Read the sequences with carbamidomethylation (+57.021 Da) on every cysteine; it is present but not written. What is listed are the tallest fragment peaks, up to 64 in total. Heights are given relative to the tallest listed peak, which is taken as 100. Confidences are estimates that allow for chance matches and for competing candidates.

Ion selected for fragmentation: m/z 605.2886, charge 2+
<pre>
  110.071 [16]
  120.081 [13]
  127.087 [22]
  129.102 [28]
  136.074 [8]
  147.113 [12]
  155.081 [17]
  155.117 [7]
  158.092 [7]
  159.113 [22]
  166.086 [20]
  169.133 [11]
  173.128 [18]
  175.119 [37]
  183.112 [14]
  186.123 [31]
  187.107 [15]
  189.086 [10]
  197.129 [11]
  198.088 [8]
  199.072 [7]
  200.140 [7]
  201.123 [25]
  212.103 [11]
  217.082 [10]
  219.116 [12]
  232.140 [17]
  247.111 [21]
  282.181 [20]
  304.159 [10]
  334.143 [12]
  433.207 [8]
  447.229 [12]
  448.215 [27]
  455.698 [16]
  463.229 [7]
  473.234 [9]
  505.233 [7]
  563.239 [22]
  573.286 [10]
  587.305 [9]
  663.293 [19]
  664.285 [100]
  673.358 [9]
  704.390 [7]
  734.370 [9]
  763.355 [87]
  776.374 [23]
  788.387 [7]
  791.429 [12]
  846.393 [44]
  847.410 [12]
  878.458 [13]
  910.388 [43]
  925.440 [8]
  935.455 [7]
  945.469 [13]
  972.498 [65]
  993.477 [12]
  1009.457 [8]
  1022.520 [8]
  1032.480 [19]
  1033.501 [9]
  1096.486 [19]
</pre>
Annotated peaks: 175.119: y1 +R, 232.140: y2 +G, 448.215: y4 +SE, 563.239: y5 +D, 664.285: y6 +T, 763.355: y7 +V, 910.388: y8 +M(ox), 455.698: y8++, 1009.457: y9 +V, 505.233: y9++, 1096.486: y10 +S, 201.123: b2 +IS, 447.229: b4 +VM(ox), 158.092: y1-NH3, 846.393: y8-CH4SO, 473.234: y9-CH4SO++, 183.112: b2-H2O, 282.181: b3-H2O, 173.128: a2, 159.113: internal-SV-CO, 187.107: internal-SV, 189.086: internal-TD-CO, 199.072: internal-TD-H2O, 217.082: internal-TD, 219.116: internal-VM(ox)-CO, 247.111: internal-VM(ox), 334.143: internal-SVM(ox), 433.207: internal-SVM(ox)V
Rank 1: ISVM(ox)VTDSEGR
Estimated confidence: confident, 99%
Modifications: oxidation on M4
Calculated mass: 1208.5707 Da
Share of listed intensity explained: 56%
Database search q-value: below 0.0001
Residues whose order the peaks leave open: S8-E9
Looks chimeric with: GPGSAVGEGKPVLTEEER (3+, m/z 604.64): 155.081: b2, 212.103: b3, 304.159: y2, 663.293: y5, 776.374: y6, 972.498: y8

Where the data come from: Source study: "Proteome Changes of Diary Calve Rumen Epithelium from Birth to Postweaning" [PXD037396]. The material is from Bos taurus. Experimental condition: strain: Holstein; material: rumen epithelium. Cleaved with trypsin. Run on Q Exactive HF, fragmented with HCD.